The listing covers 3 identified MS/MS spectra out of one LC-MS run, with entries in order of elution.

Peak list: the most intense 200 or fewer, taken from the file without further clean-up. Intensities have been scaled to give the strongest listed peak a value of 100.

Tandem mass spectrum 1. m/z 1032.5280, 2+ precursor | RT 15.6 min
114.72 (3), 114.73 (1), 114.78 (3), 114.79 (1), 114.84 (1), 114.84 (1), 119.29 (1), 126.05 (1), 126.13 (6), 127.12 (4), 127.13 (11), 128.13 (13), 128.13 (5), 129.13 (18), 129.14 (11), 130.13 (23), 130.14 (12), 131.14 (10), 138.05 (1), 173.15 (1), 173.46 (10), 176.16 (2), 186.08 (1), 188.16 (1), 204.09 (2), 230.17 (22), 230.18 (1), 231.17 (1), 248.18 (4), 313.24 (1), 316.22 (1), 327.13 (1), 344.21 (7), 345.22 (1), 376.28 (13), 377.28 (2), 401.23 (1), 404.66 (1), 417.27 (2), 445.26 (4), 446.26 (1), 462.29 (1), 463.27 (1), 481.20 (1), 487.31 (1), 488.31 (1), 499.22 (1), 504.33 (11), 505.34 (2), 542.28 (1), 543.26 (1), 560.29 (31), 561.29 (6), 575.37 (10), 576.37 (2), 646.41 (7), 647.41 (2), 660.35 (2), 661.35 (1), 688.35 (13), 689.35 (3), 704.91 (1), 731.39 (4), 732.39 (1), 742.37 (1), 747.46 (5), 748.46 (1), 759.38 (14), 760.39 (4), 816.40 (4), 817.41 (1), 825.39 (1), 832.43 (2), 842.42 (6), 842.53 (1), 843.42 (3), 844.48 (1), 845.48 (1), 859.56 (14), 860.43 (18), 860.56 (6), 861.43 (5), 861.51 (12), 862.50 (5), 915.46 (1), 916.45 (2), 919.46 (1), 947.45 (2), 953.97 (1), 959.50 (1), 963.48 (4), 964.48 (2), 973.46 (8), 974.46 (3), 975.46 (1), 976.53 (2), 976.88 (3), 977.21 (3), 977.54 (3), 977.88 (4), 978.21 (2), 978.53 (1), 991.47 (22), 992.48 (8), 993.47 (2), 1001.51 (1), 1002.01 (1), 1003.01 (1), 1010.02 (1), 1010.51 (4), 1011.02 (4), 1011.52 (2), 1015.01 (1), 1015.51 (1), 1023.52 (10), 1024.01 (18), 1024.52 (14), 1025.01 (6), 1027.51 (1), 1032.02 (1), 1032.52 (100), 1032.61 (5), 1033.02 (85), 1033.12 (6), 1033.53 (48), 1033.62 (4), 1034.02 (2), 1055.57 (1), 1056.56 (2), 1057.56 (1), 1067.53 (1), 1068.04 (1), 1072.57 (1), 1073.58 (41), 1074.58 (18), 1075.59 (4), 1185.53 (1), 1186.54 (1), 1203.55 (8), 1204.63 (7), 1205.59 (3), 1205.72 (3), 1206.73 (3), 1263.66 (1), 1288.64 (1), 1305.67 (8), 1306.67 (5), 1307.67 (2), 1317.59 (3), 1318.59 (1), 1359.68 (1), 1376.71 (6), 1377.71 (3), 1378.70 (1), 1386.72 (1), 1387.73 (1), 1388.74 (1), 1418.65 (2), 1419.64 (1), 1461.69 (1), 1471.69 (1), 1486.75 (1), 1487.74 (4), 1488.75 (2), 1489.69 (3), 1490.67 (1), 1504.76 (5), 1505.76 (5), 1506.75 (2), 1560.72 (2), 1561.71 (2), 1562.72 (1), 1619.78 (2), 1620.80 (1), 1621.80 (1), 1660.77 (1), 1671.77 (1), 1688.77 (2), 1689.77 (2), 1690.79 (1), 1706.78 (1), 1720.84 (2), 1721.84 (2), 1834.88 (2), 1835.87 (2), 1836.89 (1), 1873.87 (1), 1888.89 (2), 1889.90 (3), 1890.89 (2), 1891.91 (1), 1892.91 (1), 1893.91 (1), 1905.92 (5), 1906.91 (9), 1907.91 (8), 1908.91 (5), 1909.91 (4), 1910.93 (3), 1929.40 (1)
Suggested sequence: [+229.1629]-NTDQATMPDNTAAQK[+229.1629], near certain, 99%
PTMs: a TMT 6/10/11-plex tag on the N-terminus and a TMT 6/10/11-plex tag on K15; Chemical formula: C79[13C]8H144N22[15N]2O31S; Species: Homo sapiens
Identified fragments:
  126.13 tag reporter
  127.12 tag reporter
  127.13 tag reporter
  128.13 tag reporter
  128.13 tag reporter
  129.13 tag reporter
  129.14 tag reporter
  130.13 tag reporter
  130.14 tag reporter
  131.14 tag reporter
  230.17 whole tag
  231.17 whole tag isotope
  316.22 a1
  327.13 int. PDN
  344.21 b1
  345.22 b1 isotope
  376.28 y1
  377.28 y1 isotope
  417.27 a2
  445.26 b2
  446.26 b2 isotope
  487.31 y2-NH3
  499.22 int. PDNTA
  504.33 y2
  505.34 y2 isotope
  542.28 b3-H2O
  543.26 b3-NH3
  560.29 b3
  561.29 b3 isotope
  575.37 y3
  576.37 y3 isotope
  646.41 y4
  647.41 y4 isotope
  660.35 a4
  661.35 a4 isotope
  688.35 b4
  689.35 b4 isotope
  731.39 a5
  732.39 a5 isotope
  747.46 y5
  748.46 y5 isotope
  759.38 b5
  760.39 b5 isotope
  832.43 a6
  842.42 b6-H2O
  843.42 b6-H2O isotope
  844.48 y6-NH3
  845.48 y6-NH3 isotope
  860.43 b6
  861.43 b6 isotope
  861.51 y6
  959.50 y7-NH3
  963.48 a7
  964.48 a7 isotope
  973.46 b7-H2O
  976.53 y7
  991.47 b7
  992.48 b7 isotope
  993.47 b7 2nd isotope
  1023.52 parent-H2O++
  1024.01 parent-NH3++
  1024.52 parent-NH3++ isotope
  1025.01 parent-NH3++ 2nd isotope
  1032.52 parent++
  1033.02 parent++ isotope
  1033.53 parent++ 2nd isotope
  1034.02 parent++ 3rd isotope
  1055.57 y8-H2O
  1056.56 y8-NH3
  1057.56 y8-NH3 isotope
  1073.58 y8
  1074.58 y8 isotope
  1075.59 y8 2nd isotope
  1185.53 b9-H2O
  1186.54 b9-H2O isotope
  1203.55 b9
  1204.63 y9
  1288.64 y10-NH3
  1305.67 y10
  1306.67 y10 isotope
  1307.67 y10 2nd isotope
  1317.59 b10
  1318.59 b10 isotope
  1359.68 y11-NH3
  1376.71 y11
  1377.71 y11 isotope
  1418.65 b11
  1461.69 a12
  1486.75 y12-H2O
  1487.74 y12-NH3
  1488.75 y12-NH3 isotope
  1489.69 b12
  1504.76 y12
  1505.76 y12 isotope
  1506.75 y12 2nd isotope
  1560.72 b13
  1561.71 b13 isotope
  1562.72 b13 2nd isotope
  1619.78 y13
  1660.77 a14
  1688.77 b14
  1689.77 b14 isotope
  1720.84 y14
  1721.84 y14 isotope

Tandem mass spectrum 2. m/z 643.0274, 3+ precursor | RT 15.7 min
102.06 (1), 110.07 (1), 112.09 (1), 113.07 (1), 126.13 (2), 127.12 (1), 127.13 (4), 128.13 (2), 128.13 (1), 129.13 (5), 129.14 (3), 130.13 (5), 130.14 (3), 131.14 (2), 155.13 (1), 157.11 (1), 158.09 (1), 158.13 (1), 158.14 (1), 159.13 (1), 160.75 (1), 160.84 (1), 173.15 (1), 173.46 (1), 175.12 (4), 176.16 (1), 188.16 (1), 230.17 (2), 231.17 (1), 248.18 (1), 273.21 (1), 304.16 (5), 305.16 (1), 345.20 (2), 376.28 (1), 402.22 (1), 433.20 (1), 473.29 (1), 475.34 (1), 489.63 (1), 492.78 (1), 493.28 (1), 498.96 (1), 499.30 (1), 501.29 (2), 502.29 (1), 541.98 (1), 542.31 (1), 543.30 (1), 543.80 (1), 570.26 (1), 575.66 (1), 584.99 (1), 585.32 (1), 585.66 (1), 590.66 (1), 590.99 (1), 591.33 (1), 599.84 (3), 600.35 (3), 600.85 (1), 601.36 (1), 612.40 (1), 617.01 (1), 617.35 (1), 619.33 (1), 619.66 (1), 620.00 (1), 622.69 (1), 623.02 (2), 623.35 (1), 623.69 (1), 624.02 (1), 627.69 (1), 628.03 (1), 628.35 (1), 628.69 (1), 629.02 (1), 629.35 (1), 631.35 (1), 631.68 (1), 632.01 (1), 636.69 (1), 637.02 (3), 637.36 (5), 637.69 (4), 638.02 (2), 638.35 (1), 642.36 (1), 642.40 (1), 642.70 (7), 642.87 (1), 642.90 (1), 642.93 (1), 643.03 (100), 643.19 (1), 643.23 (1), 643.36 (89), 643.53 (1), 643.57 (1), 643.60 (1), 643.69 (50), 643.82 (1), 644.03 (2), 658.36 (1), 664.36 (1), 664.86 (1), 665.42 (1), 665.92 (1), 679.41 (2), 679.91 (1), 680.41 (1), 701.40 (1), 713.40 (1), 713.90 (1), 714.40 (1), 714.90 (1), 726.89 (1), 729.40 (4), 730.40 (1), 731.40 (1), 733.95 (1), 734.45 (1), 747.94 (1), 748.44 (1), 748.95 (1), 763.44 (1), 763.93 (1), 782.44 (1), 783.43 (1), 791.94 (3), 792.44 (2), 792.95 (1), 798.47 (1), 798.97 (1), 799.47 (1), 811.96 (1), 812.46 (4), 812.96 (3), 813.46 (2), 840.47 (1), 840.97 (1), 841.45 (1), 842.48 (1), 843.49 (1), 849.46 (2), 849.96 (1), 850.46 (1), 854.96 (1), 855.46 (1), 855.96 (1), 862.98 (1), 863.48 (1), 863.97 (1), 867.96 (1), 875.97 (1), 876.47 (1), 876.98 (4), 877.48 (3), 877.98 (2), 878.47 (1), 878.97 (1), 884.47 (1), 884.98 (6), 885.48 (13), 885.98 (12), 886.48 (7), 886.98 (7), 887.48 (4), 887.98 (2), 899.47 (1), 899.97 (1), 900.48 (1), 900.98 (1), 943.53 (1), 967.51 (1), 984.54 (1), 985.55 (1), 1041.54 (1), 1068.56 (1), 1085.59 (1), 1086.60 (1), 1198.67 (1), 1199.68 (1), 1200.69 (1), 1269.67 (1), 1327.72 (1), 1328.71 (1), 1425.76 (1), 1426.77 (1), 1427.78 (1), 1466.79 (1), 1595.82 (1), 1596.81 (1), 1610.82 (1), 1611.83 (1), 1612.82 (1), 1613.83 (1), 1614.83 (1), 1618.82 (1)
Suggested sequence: [+229.1629]-DGVVEITGK[+229.1629]HEER, near certain, 99%
PTMs: a TMT 6/10/11-plex tag on the N-terminus and a TMT 6/10/11-plex tag on K9; Chemical formula: C77[13C]8H141N21[15N]2O27; Species: Homo sapiens
Identified fragments:
  102.06 imm E
  110.07 imm H
  112.09 imm R-NH3
  126.13 tag reporter
  127.12 tag reporter
  127.13 tag reporter
  128.13 tag reporter
  128.13 tag reporter
  129.13 tag reporter
  129.14 tag reporter
  130.13 tag reporter
  130.14 tag reporter
  131.14 tag reporter
  157.11 y1-H2O
  158.09 y1-NH3
  175.12 y1
  230.17 whole tag
  231.17 whole tag isotope
  304.16 y2
  305.16 y2 isotope
  345.20 b1
  402.22 b2
  433.20 y3
  473.29 a3
  492.78 y6++
  493.28 y6++ isotope
  501.29 b3
  502.29 b3 isotope
  543.30 y7++
  543.80 y7++ isotope
  570.26 y4
  591.33 y8-NH3++
  599.84 y8++
  637.02 parent-H2O+++
  637.36 parent-NH3+++
  637.69 parent-NH3+++ isotope
  638.02 parent-NH3+++ 2nd isotope
  638.35 parent-NH3+++ 3rd isotope
  643.03 parent+++
  643.36 parent+++ isotope
  664.36 y9++
  664.86 y9++ isotope
  679.41 b9++
  679.91 b9++ isotope
  680.41 b9++ 2nd isotope
  701.40 a5
  713.90 y10++
  714.40 y10++ isotope
  714.90 y10++ 2nd isotope
  729.40 b5
  730.40 b5 isotope
  731.40 b5 2nd isotope
  747.94 b10++
  748.44 b10++ isotope
  748.95 b10++ 2nd isotope
  763.44 y11++
  763.93 y11++ isotope
  791.94 y12++
  792.44 y12++ isotope
  792.95 y12++ 2nd isotope
  812.46 b11++
  812.96 b11++ isotope
  813.46 b11++ 2nd isotope
  842.48 b6
  843.49 b6 isotope
  876.98 b12++
  877.48 b12++ isotope
  877.98 b12++ 2nd isotope
  878.47 b12++ 3rd isotope
  943.53 b7
  967.51 y6-NH3
  984.54 y6
  985.55 y6 isotope
  1068.56 y7-NH3
  1085.59 y7
  1086.60 y7 isotope
  1198.67 y8
  1199.68 y8 isotope
  1200.69 y8 2nd isotope
  1327.72 y9
  1328.71 y9 isotope

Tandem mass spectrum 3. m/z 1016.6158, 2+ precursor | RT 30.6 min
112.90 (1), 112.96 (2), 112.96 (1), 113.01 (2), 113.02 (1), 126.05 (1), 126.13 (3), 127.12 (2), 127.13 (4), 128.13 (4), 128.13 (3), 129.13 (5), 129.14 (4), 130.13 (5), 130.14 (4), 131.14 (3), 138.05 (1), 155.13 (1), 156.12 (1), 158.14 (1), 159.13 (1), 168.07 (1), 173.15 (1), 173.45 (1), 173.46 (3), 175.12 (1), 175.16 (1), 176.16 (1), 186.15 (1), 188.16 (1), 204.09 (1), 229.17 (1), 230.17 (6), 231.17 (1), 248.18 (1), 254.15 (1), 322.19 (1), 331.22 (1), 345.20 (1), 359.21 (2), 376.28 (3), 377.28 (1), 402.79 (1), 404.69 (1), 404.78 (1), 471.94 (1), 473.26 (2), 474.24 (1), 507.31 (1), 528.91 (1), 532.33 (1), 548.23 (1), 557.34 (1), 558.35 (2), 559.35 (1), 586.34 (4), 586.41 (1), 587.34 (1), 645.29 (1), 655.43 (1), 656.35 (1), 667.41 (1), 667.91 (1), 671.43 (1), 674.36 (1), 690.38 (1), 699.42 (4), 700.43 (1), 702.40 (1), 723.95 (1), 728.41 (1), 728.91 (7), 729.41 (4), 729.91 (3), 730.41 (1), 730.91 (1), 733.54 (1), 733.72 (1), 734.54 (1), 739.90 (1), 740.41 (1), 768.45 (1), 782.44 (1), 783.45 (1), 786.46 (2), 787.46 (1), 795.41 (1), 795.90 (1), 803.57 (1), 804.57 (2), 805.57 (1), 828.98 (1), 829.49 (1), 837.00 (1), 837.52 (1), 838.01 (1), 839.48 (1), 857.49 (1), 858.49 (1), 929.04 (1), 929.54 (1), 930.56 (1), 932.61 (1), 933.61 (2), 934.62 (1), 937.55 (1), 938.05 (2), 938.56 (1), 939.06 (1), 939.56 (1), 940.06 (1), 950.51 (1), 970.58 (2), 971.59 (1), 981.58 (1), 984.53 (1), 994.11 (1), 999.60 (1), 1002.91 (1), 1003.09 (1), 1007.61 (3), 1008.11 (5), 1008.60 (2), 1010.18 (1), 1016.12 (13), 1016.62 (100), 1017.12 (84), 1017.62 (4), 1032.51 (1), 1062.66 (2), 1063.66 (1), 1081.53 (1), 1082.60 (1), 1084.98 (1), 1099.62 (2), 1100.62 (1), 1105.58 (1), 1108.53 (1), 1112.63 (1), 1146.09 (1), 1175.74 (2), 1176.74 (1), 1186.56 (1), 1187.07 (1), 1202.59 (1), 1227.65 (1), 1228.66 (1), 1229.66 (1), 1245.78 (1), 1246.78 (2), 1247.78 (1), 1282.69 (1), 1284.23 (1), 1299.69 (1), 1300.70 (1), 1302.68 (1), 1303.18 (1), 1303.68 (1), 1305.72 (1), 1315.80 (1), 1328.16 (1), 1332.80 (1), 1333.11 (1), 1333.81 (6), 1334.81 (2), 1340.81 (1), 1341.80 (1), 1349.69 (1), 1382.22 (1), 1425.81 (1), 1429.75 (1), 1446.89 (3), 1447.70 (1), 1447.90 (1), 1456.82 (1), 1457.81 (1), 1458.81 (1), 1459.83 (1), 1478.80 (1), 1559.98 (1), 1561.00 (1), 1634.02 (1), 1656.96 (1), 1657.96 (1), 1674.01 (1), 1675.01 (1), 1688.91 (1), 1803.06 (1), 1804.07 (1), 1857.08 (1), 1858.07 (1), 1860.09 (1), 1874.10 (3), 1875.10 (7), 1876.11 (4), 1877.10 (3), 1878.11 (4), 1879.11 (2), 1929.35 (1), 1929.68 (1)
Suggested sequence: [+229.1629]-ENLISALEEAK[+229.1629]K[+229.1629], near certain, 99%
PTMs: a TMT 6/10/11-plex tag on the N-terminus, a TMT 6/10/11-plex tag on K11 and a TMT 6/10/11-plex tag on K12; Chemical formula: C82[13C]12H161N18[15N]3O27; Species: Homo sapiens
Identified fragments:
  126.13 tag reporter
  127.12 tag reporter
  127.13 tag reporter
  128.13 tag reporter
  128.13 tag reporter
  129.13 tag reporter
  129.14 tag reporter
  130.13 tag reporter
  130.14 tag reporter
  131.14 tag reporter
  230.17 whole tag
  231.17 whole tag isotope
  331.22 a1
  359.21 b1
  376.28 y1
  377.28 y1 isotope
  473.26 b2
  558.35 a3
  559.35 a3 isotope
  586.34 b3
  587.34 b3 isotope
  667.41 y8++
  667.91 y8++ isotope
  671.43 a4
  699.42 b4
  700.43 b4 isotope
  723.95 y9++
  733.54 y2
  734.54 y2 isotope
  768.45 b5-H2O
  786.46 b5
  787.46 b5 isotope
  804.57 y3
  805.57 y3 isotope
  828.98 b11++
  829.49 a6
  837.52 y11++
  839.48 b6-H2O
  857.49 b6
  858.49 b6 isotope
  933.61 y4
  934.62 y4 isotope
  970.58 b7
  971.59 b7 isotope
  1007.61 parent-H2O++
  1008.11 parent-NH3++
  1008.60 parent-NH3++ isotope
  1016.62 parent++
  1017.12 parent++ isotope
  1017.62 parent++ 2nd isotope
  1062.66 y5
  1063.66 y5 isotope
  1082.60 b8-NH3
  1099.62 b8
  1100.62 b8 isotope
  1175.74 y6
  1176.74 y6 isotope
  1228.66 b9
  1229.66 b9 isotope
  1246.78 y7
  1247.78 y7 isotope
  1299.69 b10
  1300.70 b10 isotope
  1315.80 y8-H2O
  1333.81 y8
  1334.81 y8 isotope
  1446.89 y9
  1447.90 y9 isotope
  1559.98 y10
  1656.96 b11
  1657.96 b11 isotope
  1674.01 y11
  1675.01 y11 isotope

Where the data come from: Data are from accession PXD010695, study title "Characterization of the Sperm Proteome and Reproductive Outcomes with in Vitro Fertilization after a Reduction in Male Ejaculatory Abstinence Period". The sample is from Homo sapiens. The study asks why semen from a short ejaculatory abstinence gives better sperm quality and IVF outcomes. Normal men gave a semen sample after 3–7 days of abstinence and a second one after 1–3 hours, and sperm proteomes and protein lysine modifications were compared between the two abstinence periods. Sample details: material: sperm from semen; clinical group: normal. The peptides result from digestion with trypsin. Instrument used: Orbitrap Fusion. Fragmentation used: HCD.